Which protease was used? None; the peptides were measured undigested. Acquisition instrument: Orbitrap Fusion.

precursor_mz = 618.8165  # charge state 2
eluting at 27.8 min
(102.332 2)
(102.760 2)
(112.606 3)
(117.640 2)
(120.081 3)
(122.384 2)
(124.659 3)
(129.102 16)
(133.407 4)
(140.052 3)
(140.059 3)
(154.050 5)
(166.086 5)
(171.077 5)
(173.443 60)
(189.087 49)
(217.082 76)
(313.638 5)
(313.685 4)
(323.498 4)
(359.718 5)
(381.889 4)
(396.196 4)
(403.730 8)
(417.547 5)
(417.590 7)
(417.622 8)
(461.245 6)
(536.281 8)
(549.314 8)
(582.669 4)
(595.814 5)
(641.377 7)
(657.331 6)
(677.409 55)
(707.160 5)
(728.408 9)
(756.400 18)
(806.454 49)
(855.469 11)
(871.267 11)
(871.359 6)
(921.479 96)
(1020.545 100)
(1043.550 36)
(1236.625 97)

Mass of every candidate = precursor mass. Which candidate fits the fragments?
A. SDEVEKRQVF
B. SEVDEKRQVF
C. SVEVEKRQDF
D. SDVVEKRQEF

B, which is SEVDEKRQVF. b and y ions that find a matching peak: 6 for A, 10 for B, 4 for C and 2 for D.

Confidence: 99%
Fragment matches: imm(F) at 120.08; y1 at 166.09; a2 at 189.09; b2 at 217.08; y6²⁺ at 403.73; y7²⁺ at 461.25; b9²⁺ at 536.28; y4 at 549.31; y5 at 677.41; y6 at 806.45; y7 at 921.48; y8 at 1020.55; precursor at 1236.63